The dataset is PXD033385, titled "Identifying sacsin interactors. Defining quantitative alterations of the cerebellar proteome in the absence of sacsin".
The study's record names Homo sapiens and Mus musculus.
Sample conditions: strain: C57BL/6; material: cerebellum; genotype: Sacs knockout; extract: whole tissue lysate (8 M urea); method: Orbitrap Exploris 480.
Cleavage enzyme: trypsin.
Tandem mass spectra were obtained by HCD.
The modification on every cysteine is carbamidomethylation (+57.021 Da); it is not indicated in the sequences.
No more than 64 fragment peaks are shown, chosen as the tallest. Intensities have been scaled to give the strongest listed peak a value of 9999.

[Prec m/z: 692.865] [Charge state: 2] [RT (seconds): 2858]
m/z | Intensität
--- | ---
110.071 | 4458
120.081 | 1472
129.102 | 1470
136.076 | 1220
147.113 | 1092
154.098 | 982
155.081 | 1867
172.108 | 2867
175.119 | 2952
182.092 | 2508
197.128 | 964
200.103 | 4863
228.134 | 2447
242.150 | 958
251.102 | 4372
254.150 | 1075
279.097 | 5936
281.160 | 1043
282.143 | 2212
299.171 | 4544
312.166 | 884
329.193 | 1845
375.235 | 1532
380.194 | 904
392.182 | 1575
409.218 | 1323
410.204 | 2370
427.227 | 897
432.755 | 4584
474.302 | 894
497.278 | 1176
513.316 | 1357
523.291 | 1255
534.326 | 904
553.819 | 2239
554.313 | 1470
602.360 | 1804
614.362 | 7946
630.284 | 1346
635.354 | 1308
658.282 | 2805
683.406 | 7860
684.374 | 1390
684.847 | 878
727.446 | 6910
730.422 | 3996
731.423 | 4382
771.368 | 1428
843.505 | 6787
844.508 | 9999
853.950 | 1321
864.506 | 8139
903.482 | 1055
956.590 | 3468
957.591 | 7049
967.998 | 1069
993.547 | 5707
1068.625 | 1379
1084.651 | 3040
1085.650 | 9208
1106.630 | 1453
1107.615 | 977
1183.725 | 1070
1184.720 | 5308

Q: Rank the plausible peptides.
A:
- DYLEHITAIGPR | 99%

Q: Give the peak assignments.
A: 110.07 -> immonium H | 136.08 -> immonium Y | 175.12 -> y1 | 242.15 -> internal-AIG | 251.10 -> a2 | 279.10 -> b2 | 299.17 -> y6-NH3^2 | 312.17 -> y3-NH3 | 329.19 -> y3 | 380.19 -> internal-LEH | 392.18 -> b3 | 432.76 -> y8^2 | 497.28 -> y9^2 | 513.32 -> y5 | 553.82 -> y10^2 | 614.36 -> y6 | 630.28 -> a5 | 635.35 -> y11^2 | 658.28 -> b5 | 727.45 -> y7 | 771.37 -> b6 | 864.51 -> y8 | 993.55 -> y9 | 1106.63 -> y10
Likely also present: QAVQILQQVTVR [z=2] - 200.10 -> b2 | 375.24 -> y3 | 427.23 -> b4 | 474.30 -> y4 | 602.36 -> y5 | 730.42 -> y6 | 843.51 -> y7 | 956.59 -> y8 | 1084.65 -> y9